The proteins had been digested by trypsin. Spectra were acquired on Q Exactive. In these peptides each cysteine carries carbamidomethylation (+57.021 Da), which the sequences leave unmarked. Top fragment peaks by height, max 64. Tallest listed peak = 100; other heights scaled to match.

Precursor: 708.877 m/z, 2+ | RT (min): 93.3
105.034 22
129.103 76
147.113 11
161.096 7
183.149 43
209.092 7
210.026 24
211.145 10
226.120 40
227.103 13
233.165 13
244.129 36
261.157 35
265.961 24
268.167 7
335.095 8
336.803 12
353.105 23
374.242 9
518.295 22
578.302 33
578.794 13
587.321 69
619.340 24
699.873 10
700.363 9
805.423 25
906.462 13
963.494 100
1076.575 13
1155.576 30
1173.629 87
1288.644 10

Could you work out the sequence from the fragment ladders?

Precursor m/z 708.877, charge 2+, neutral mass 1415.739 Da.

Start at 19.018 (water plus a proton) and follow the y series from the C-terminus:
y1 147.113: +128.095 = K
y? 261.157: +114.044 = possibly N, or G + G
y? 374.242: +113.085 = L/I
y? 518.295: +144.053 = a gap consistent with G + S
y? 619.340: +101.045 = T
y? 805.423: +186.083 = W
y? 906.462: +101.039 = T
y? 963.494: +57.032 = G
y? 1076.575: +113.081 = L/I
y? 1173.629: +97.054 = P
y? 1288.644: +115.015 = D
From the last y ion to the whole peptide (MH+): 128.10 = K

Sequence with mass gaps: KDPLGTWT[gap 144.053]L[gap 114.044]K. I and L are not distinguished.

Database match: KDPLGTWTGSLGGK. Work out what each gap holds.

144.053 = GS (calculated 144.053)
114.044 = GG (calculated 114.043)
The whole peptide comes to 1415.741 Da, against 1415.739 measured.

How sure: 0.99
Ion assignments: {"963.494": "y10", "1173.629": "y12", "129.103": "y1-H2O", "587.321": "y12 2+", "183.149": "internal-PL-CO", "226.120": "b2-H2O", "244.129": "b2", "261.157": "y3", "578.302": "y12-H2O 2+", "805.423": "y8", "619.340": "y7", "518.295": "y6", "906.462": "y9", "1076.575": "y11", "578.794": "b11 2+", "227.103": "b2-NH3", "147.113": "y1", "211.145": "internal-PL", "1288.644": "y13", "699.873": "precursor-H2O 2+", "374.242": "y4", "700.363": "precursor-NH3 2+", "268.167": "internal-PLG"}